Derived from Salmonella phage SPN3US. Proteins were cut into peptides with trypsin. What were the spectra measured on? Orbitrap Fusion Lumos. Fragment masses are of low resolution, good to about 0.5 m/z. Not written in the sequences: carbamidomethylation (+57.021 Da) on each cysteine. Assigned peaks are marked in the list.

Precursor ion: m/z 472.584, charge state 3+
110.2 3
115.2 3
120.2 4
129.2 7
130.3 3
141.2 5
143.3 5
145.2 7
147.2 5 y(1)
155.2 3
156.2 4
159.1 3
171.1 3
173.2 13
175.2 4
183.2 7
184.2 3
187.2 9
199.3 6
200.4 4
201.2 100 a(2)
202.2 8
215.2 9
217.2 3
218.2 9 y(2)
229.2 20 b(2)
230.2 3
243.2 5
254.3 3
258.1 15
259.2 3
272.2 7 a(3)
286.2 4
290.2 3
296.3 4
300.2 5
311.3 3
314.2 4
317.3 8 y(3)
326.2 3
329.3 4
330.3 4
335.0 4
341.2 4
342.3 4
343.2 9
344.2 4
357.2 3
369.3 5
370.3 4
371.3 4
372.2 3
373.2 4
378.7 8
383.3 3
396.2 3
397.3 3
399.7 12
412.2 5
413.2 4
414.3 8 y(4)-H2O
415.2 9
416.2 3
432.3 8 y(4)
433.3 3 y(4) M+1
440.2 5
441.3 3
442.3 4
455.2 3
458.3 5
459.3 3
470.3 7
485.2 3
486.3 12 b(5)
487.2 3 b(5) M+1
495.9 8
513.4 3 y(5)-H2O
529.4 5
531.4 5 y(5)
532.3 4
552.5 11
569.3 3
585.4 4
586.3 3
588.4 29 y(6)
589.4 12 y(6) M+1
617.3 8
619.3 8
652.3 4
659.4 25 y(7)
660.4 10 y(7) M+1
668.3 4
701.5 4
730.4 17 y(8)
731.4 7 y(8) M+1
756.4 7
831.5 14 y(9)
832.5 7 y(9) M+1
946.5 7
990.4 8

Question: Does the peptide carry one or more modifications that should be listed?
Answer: Modifications to report: none.

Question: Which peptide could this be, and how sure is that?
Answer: DIADAVTAAGVDVAK [99%]

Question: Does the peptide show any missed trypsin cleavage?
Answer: Count: 0.

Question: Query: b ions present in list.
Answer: b2 and b5.

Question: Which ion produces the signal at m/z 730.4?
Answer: You are looking at y(8) at m/z 730.4, which corresponds to the last 8 residues (AAGVDVAK), charge 1+.